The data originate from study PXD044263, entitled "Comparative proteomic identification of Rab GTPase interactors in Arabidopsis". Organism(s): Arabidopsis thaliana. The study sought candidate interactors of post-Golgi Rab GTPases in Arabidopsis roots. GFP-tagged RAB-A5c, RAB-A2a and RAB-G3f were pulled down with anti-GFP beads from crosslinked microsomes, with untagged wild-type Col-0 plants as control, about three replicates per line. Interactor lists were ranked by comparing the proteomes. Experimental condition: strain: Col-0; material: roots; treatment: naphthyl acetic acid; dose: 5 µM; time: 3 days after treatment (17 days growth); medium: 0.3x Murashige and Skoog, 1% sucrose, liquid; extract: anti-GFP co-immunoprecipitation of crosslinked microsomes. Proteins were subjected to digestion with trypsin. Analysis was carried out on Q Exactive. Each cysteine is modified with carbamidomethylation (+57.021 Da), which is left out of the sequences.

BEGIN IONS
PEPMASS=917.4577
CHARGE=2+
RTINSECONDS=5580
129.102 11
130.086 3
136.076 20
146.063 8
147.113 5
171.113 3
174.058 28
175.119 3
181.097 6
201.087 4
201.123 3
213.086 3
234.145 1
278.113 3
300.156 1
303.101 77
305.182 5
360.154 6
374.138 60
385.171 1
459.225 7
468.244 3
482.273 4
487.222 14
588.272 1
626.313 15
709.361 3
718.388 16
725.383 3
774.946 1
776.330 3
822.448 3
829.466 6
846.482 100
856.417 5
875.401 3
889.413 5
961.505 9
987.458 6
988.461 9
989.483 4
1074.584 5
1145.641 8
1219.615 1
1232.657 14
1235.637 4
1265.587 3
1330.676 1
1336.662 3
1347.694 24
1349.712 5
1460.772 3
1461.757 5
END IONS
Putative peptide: (+42.01)-MEAIDSAIDPLRDFAK (0.99)
Mods: acetylation on the N-terminus
Mass error: +1.6 ppm
Bonds covered: 10 of 15
Neutral mass: 1832.901 Da
Stretches of unproven order: P10-A15
Peak assignments: y7 at 846.482; b2 at 303.101; b3 at 374.138; b1 at 174.058; y12 at 1347.694; b4 at 487.222; y11 at 1232.657; y1-H2O at 129.102; y8 at 961.505; y10 at 1145.641; a1 at 146.063; a4 at 459.225; y9 at 1074.584; y1 at 147.113; int. EA at 201.087; int. DPLR at 482.273; int. DP at 213.086; y1-NH3 at 130.086; y2-NH3 at 201.123; y13 at 1460.772; b12-H2O at 1336.662; y12-NH3 at 1330.676; int. AID at 300.156